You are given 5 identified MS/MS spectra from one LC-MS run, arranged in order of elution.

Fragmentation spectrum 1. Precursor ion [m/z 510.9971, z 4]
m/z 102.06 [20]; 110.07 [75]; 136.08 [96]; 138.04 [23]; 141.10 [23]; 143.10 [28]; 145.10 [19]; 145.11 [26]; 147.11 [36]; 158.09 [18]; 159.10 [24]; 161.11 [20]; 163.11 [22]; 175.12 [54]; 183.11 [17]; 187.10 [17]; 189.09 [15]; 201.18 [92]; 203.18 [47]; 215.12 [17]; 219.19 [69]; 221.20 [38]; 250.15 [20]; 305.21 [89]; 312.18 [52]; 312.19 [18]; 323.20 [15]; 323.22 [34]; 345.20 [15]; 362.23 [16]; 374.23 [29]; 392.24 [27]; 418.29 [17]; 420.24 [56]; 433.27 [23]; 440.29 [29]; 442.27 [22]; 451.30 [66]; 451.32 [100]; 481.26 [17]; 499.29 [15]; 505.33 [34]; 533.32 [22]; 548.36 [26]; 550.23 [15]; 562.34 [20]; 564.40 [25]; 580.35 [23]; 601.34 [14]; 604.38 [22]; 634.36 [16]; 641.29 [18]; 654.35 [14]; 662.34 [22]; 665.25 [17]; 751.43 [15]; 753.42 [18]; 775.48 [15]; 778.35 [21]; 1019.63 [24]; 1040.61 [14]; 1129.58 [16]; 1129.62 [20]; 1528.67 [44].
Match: [iTRAQ8plex]-HGYIGEFEYVDDHR
Confidence: fairly confident, 90%
Mods: an iTRAQ 8-plex tag on the N-terminus
Peaks accounted for:
m/z 102.06 [20] "immonium E"; 110.07 [75] "immonium H"; 136.08 [96] "immonium Y"; 138.04 [23] "unassigned"; 141.10 [23] "unassigned"; 143.10 [28] "unassigned"; 145.10 [19] "unassigned"; 145.11 [26] "unassigned"; 147.11 [36] "unassigned"; 158.09 [18] "y1-17"; 159.10 [24] "unassigned"; 161.11 [20] "unassigned"; 163.11 [22] "unassigned"; 175.12 [54] "y1"; 183.11 [17] "unassigned"; 187.10 [17] "unassigned"; 189.09 [15] "unassigned"; 201.18 [92] "unassigned"; 203.18 [47] "unassigned"; 215.12 [17] "unassigned"; 219.19 [69] "unassigned"; 221.20 [38] "unassigned"; 250.15 [20] "b2^2"; 305.21 [89] "tag ion"; 312.18 [52] "y2"; 312.19 [18] "unassigned"; 323.20 [15] "unassigned"; 323.22 [34] "unassigned"; 345.20 [15] "unassigned"; 362.23 [16] "unassigned"; 374.23 [29] "unassigned"; 392.24 [27] "unassigned"; 418.29 [17] "unassigned"; 420.24 [56] "unassigned"; 433.27 [23] "unassigned"; 440.29 [29] "unassigned"; 442.27 [22] "b1"; 451.30 [66] "unassigned"; 451.32 [100] "unassigned"; 481.26 [17] "b6^2"; 499.29 [15] "b2"; 505.33 [34] "unassigned"; 533.32 [22] "unassigned"; 548.36 [26] "unassigned"; 550.23 [15] "unassigned"; 562.34 [20] "unassigned"; 564.40 [25] "unassigned"; 580.35 [23] "unassigned"; 601.34 [14] "unassigned"; 604.38 [22] "unassigned"; 634.36 [16] "a3"; 641.29 [18] "y5"; 654.35 [14] "unassigned"; 662.34 [22] "unassigned"; 665.25 [17] "unassigned"; 751.43 [15] "unassigned"; 753.42 [18] "unassigned"; 775.48 [15] "unassigned"; 778.35 [21] "unassigned"; 1019.63 [24] "unassigned"; 1040.61 [14] "unassigned"; 1129.58 [16] "unassigned"; 1129.62 [20] "unassigned"; 1528.67 [44] "unassigned".

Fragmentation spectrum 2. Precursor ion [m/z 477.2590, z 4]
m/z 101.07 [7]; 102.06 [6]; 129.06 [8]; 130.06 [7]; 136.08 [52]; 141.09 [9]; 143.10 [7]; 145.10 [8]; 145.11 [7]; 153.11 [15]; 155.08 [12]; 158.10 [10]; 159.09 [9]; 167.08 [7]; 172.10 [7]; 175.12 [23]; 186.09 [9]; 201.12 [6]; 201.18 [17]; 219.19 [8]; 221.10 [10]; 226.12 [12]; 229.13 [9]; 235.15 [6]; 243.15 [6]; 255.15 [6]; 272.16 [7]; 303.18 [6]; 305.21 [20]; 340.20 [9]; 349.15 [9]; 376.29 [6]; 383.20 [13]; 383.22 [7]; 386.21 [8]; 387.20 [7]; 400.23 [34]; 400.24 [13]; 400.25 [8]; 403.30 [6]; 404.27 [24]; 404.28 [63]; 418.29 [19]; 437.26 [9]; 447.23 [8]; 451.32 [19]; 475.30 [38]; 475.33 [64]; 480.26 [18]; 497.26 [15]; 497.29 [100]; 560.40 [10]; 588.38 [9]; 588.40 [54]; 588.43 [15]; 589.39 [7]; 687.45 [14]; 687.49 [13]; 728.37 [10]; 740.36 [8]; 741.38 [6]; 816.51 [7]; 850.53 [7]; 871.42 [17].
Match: [iTRAQ8plex]-VALVYGQMNEPPGAR
Confidence: confident, 99%
Mods: an iTRAQ 8-plex tag on the N-terminus
Peaks accounted for:
m/z 101.07 [7] "immonium Q"; 102.06 [6] "immonium E"; 129.06 [8] "GA internal"; 130.06 [7] "unassigned"; 136.08 [52] "immonium Y"; 141.09 [9] "unassigned"; 143.10 [7] "unassigned"; 145.10 [8] "unassigned"; 145.11 [7] "unassigned"; 153.11 [15] "unassigned"; 155.08 [12] "PG internal"; 158.10 [10] "y1-17"; 159.09 [9] "unassigned"; 167.08 [7] "unassigned"; 172.10 [7] "unassigned"; 175.12 [23] "y1"; 186.09 [9] "GQ internal"; 201.12 [6] "unassigned"; 201.18 [17] "unassigned"; 219.19 [8] "unassigned"; 221.10 [10] "unassigned"; 226.12 [12] "PGA internal"; 229.13 [9] "y2-17"; 235.15 [6] "unassigned"; 243.15 [6] "unassigned"; 255.15 [6] "unassigned"; 272.16 [7] "unassigned"; 303.18 [6] "y3"; 305.21 [20] "tag ion"; 340.20 [9] "unassigned"; 349.15 [9] "YGQ internal"; 376.29 [6] "a1"; 383.20 [13] "y4-17"; 383.22 [7] "unassigned"; 386.21 [8] "unassigned"; 387.20 [7] "unassigned"; 400.23 [34] "y4"; 400.24 [13] "unassigned"; 400.25 [8] "unassigned"; 403.30 [6] "unassigned"; 404.27 [24] "unassigned"; 404.28 [63] "b1"; 418.29 [19] "unassigned"; 437.26 [9] "unassigned"; 447.23 [8] "unassigned"; 451.32 [19] "unassigned"; 475.30 [38] "unassigned"; 475.33 [64] "unassigned"; 480.26 [18] "y5-17"; 497.26 [15] "unassigned"; 497.29 [100] "y5"; 560.40 [10] "a3"; 588.38 [9] "unassigned"; 588.40 [54] "b3"; 588.43 [15] "unassigned"; 589.39 [7] "unassigned"; 687.45 [14] "unassigned"; 687.49 [13] "unassigned"; 728.37 [10] "unassigned"; 740.36 [8] "y7"; 741.38 [6] "unassigned"; 816.51 [7] "unassigned"; 850.53 [7] "b5"; 871.42 [17] "y8".

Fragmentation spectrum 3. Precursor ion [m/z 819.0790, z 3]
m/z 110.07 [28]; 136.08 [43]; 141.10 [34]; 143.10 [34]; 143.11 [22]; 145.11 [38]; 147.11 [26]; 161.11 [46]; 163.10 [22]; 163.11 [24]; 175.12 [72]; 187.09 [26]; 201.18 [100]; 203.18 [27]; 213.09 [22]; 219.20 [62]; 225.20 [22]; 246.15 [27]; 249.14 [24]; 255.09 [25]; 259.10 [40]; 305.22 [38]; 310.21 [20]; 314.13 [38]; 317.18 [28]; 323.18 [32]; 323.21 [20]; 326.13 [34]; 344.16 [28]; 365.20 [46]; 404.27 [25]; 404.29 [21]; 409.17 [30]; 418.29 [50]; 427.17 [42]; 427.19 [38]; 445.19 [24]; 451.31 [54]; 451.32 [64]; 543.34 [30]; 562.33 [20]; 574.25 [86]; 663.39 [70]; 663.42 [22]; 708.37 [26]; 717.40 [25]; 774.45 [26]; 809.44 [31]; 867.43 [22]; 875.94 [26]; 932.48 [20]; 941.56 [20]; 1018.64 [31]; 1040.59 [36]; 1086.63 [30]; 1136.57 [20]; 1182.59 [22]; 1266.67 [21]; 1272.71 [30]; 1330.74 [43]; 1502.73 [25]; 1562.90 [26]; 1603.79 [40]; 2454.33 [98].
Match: [Acetyl]-ATETFLFTSESVNEGHPDK[iTRAQ8plex]
Confidence: fairly confident, 90%
Mods: acetylation on the N-terminus and an iTRAQ 8-plex tag on K19
Peaks accounted for:
m/z 110.07 [28] "immonium H"; 136.08 [43] "unassigned"; 141.10 [34] "unassigned"; 143.10 [34] "unassigned"; 143.11 [22] "unassigned"; 145.11 [38] "unassigned"; 147.11 [26] "unassigned"; 161.11 [46] "unassigned"; 163.10 [22] "unassigned"; 163.11 [24] "unassigned"; 175.12 [72] "unassigned"; 187.09 [26] "unassigned"; 201.18 [100] "unassigned"; 203.18 [27] "unassigned"; 213.09 [22] "unassigned"; 219.20 [62] "unassigned"; 225.20 [22] "unassigned"; 246.15 [27] "unassigned"; 249.14 [24] "unassigned"; 255.09 [25] "unassigned"; 259.10 [40] "unassigned"; 305.22 [38] "unassigned"; 310.21 [20] "unassigned"; 314.13 [38] "unassigned"; 317.18 [28] "unassigned"; 323.18 [32] "unassigned"; 323.21 [20] "unassigned"; 326.13 [34] "b3-18"; 344.16 [28] "unassigned"; 365.20 [46] "unassigned"; 404.27 [25] "unassigned"; 404.29 [21] "unassigned"; 409.17 [30] "unassigned"; 418.29 [50] "unassigned"; 427.17 [42] "b4-18"; 427.19 [38] "unassigned"; 445.19 [24] "b4"; 451.31 [54] "unassigned"; 451.32 [64] "y1"; 543.34 [30] "unassigned"; 562.33 [20] "unassigned"; 574.25 [86] "b5-18"; 663.39 [70] "y3"; 663.42 [22] "unassigned"; 708.37 [26] "y10^2"; 717.40 [25] "unassigned"; 774.45 [26] "unassigned"; 809.44 [31] "unassigned"; 867.43 [22] "y13-17^2"; 875.94 [26] "y13^2"; 932.48 [20] "y14^2"; 941.56 [20] "unassigned"; 1018.64 [31] "unassigned"; 1040.59 [36] "unassigned"; 1086.63 [30] "unassigned"; 1136.57 [20] "unassigned"; 1182.59 [22] "y8-17"; 1266.67 [21] "unassigned"; 1272.71 [30] "unassigned"; 1330.74 [43] "unassigned"; 1502.73 [25] "y11"; 1562.90 [26] "unassigned"; 1603.79 [40] "y12"; 2454.33 [98] "unassigned".

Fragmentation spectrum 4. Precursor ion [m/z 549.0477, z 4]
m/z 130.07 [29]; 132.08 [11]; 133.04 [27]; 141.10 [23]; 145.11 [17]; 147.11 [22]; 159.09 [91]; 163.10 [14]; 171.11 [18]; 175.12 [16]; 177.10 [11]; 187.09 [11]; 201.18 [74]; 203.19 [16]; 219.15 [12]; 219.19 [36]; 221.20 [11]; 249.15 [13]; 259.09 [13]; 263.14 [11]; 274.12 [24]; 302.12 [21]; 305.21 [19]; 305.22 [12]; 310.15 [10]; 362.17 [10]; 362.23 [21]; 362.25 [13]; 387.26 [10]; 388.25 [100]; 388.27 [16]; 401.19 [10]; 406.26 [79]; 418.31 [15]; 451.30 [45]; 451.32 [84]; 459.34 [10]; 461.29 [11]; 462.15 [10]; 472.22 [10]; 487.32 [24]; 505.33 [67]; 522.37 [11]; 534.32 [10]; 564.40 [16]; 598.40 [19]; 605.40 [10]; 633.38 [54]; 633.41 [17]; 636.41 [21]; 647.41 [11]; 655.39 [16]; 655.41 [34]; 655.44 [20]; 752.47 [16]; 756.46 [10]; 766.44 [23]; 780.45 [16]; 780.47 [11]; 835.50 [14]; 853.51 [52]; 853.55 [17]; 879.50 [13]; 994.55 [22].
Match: [iTRAQ8plex]-TVQFVDWC[Carbamidomethyl]PTGFK[iTRAQ8plex]
Confidence: confident, 99%
Mods: an iTRAQ 8-plex tag on the N-terminus, carbamidomethylation on C8 and an iTRAQ 8-plex tag on K13
Peaks accounted for:
m/z 130.07 [29] "unassigned"; 132.08 [11] "unassigned"; 133.04 [27] "immonium C(cam)"; 141.10 [23] "unassigned"; 145.11 [17] "unassigned"; 147.11 [22] "unassigned"; 159.09 [91] "immonium W"; 163.10 [14] "unassigned"; 171.11 [18] "unassigned"; 175.12 [16] "unassigned"; 177.10 [11] "unassigned"; 187.09 [11] "unassigned"; 201.18 [74] "unassigned"; 203.19 [16] "unassigned"; 219.15 [12] "unassigned"; 219.19 [36] "unassigned"; 221.20 [11] "unassigned"; 249.15 [13] "unassigned"; 259.09 [13] "unassigned"; 263.14 [11] "unassigned"; 274.12 [24] "unassigned"; 302.12 [21] "unassigned"; 305.21 [19] "unassigned"; 305.22 [12] "unassigned"; 310.15 [10] "unassigned"; 362.17 [10] "FVD internal"; 362.23 [21] "unassigned"; 362.25 [13] "unassigned"; 387.26 [10] "unassigned"; 388.25 [100] "unassigned"; 388.27 [16] "unassigned"; 401.19 [10] "unassigned"; 406.26 [79] "b1"; 418.31 [15] "unassigned"; 451.30 [45] "unassigned"; 451.32 [84] "y1"; 459.34 [10] "unassigned"; 461.29 [11] "unassigned"; 462.15 [10] "DWC[Carbamidomethyl] internal"; 472.22 [10] "unassigned"; 487.32 [24] "b2-18"; 505.33 [67] "b2"; 522.37 [11] "unassigned"; 534.32 [10] "unassigned"; 564.40 [16] "unassigned"; 598.40 [19] "y2"; 605.40 [10] "a3"; 633.38 [54] "b3"; 633.41 [17] "unassigned"; 636.41 [21] "unassigned"; 647.41 [11] "unassigned"; 655.39 [16] "unassigned"; 655.41 [34] "y3"; 655.44 [20] "unassigned"; 752.47 [16] "unassigned"; 756.46 [10] "y4"; 766.44 [23] "unassigned"; 780.45 [16] "b4"; 780.47 [11] "unassigned"; 835.50 [14] "y5-18"; 853.51 [52] "y5"; 853.55 [17] "unassigned"; 879.50 [13] "unassigned"; 994.55 [22] "b6".

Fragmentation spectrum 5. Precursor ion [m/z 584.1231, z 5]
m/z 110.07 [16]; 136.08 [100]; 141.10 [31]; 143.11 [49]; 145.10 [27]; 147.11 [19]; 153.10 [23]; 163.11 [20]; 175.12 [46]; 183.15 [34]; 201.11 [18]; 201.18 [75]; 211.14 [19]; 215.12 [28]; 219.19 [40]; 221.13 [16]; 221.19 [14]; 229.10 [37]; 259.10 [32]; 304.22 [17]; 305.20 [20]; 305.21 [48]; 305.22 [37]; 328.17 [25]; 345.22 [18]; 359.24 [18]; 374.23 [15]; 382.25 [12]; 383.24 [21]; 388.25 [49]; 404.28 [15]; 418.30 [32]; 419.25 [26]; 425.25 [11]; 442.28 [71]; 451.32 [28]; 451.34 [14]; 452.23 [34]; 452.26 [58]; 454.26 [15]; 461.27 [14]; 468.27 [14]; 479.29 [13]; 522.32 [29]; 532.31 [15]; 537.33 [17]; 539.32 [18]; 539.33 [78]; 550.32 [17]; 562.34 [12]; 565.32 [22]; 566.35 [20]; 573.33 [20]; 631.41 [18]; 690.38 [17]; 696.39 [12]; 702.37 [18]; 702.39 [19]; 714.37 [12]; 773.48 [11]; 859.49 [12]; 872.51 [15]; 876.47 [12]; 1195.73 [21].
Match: [iTRAQ8plex]-M[Oxidation]IPTK[iTRAQ8plex]PMVVETFSEYPPLGR
Confidence: fairly confident, 90%
Mods: an iTRAQ 8-plex tag on the N-terminus, oxidation on M1 and an iTRAQ 8-plex tag on K5
Peaks accounted for:
m/z 110.07 [16] "unassigned"; 136.08 [100] "immonium Y"; 141.10 [31] "unassigned"; 143.11 [49] "unassigned"; 145.10 [27] "unassigned"; 147.11 [19] "unassigned"; 153.10 [23] "unassigned"; 163.11 [20] "unassigned"; 175.12 [46] "y1"; 183.15 [34] "unassigned"; 201.11 [18] "unassigned"; 201.18 [75] "unassigned"; 211.14 [19] "unassigned"; 215.12 [28] "y2-17"; 219.19 [40] "unassigned"; 221.13 [16] "unassigned"; 221.19 [14] "unassigned"; 229.10 [37] "unassigned"; 259.10 [32] "unassigned"; 304.22 [17] "unassigned"; 305.20 [20] "unassigned"; 305.21 [48] "unassigned"; 305.22 [37] "unassigned"; 328.17 [25] "PMV internal"; 345.22 [18] "y3"; 359.24 [18] "unassigned"; 374.23 [15] "unassigned"; 382.25 [12] "unassigned"; 383.24 [21] "unassigned"; 388.25 [49] "unassigned"; 404.28 [15] "unassigned"; 418.30 [32] "unassigned"; 419.25 [26] "unassigned"; 425.25 [11] "y4-17"; 442.28 [71] "y4"; 451.32 [28] "unassigned"; 451.34 [14] "unassigned"; 452.23 [34] "unassigned"; 452.26 [58] "b1"; 454.26 [15] "unassigned"; 461.27 [14] "unassigned"; 468.27 [14] "unassigned"; 479.29 [13] "unassigned"; 522.32 [29] "unassigned"; 532.31 [15] "unassigned"; 537.33 [17] "a2"; 539.32 [18] "unassigned"; 539.33 [78] "y5"; 550.32 [17] "unassigned"; 562.34 [12] "unassigned"; 565.32 [22] "b2"; 566.35 [20] "unassigned"; 573.33 [20] "unassigned"; 631.41 [18] "PTK[iTRAQ8plex] internal"; 690.38 [17] "unassigned"; 696.39 [12] "unassigned"; 702.37 [18] "unassigned"; 702.39 [19] "y6"; 714.37 [12] "unassigned"; 773.48 [11] "unassigned"; 859.49 [12] "unassigned"; 872.51 [15] "unassigned"; 876.47 [12] "unassigned"; 1195.73 [21] "b5".

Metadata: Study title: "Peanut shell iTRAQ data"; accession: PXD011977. organism=Arachis hypogaea. Experimental condition: run type: fraction series; material: shell; extract: high-pH reversed-phase peptide fraction; itraq channels: mixed treatment conditions. Protease: trypsin. MS used: TripleTOF 5600.